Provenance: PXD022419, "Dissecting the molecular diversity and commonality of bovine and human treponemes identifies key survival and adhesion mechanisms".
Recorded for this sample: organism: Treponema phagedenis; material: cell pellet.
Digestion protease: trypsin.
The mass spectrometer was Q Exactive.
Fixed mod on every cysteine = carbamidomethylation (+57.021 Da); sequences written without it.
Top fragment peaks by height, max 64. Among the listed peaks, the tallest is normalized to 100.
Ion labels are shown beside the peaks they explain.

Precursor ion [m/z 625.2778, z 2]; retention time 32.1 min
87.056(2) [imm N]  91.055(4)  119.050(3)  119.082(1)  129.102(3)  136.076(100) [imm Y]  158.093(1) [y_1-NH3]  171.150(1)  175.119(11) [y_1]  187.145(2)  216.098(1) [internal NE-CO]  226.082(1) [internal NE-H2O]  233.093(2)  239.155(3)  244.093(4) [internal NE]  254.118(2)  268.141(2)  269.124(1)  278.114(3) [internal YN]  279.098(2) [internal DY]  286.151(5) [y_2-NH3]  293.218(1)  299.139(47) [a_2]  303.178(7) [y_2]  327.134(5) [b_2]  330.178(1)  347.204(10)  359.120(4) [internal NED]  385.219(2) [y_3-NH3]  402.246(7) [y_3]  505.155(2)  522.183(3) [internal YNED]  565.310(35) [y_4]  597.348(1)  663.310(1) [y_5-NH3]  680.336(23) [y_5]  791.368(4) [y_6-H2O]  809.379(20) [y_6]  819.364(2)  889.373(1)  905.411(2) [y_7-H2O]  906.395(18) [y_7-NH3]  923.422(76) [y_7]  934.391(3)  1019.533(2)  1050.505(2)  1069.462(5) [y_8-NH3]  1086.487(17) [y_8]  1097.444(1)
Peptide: YYNEDYVQR - 99%
Molecular formula: C56H76N14O19
Calculated monoisotopic mass: 1248.5411 Da
Matched intensity: 89%
Cleavages seen: 8 of 8
Neutral mass: 1248.541 Da
Order not fixed by the main ion series: none